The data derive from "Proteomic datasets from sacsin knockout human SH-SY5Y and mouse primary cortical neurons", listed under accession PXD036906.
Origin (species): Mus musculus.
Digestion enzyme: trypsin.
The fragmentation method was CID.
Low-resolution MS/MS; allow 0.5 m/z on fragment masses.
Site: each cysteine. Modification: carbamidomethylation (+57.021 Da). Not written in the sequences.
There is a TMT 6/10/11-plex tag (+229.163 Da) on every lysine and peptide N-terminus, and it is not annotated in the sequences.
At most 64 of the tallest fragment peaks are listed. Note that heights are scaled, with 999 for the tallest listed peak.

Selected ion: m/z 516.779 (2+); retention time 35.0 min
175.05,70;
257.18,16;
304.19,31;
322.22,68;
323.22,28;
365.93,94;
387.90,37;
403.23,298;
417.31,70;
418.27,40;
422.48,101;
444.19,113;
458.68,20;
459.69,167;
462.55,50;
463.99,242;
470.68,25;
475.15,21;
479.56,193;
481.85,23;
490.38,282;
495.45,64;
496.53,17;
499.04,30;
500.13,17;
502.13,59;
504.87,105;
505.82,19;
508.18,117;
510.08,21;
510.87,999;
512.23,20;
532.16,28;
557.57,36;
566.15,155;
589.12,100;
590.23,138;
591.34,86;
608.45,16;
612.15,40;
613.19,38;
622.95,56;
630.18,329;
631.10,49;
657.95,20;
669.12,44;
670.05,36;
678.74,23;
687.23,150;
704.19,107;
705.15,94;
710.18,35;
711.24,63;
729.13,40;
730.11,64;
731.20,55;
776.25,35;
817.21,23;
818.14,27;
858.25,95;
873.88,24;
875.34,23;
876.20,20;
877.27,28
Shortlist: {"VDADVER": "fairly confident"}
Formula: C40[13C]4H74N11[15N]O16
From protein: Protein FAM110B (Fam110b, Q8C739)
Taxon: Mus musculus
Measured neutral mass: 1031.543 Da
Interpreted peaks: y1 (175.05), y2 (304.19), y3 (403.23), b2 (444.19), y5 (589.12), b4-H2O (612.15), b4 (630.18), b4 isotope (631.10), y6-NH3 (687.23), y6 (704.19), b5-H2O (711.24), b6 (858.25)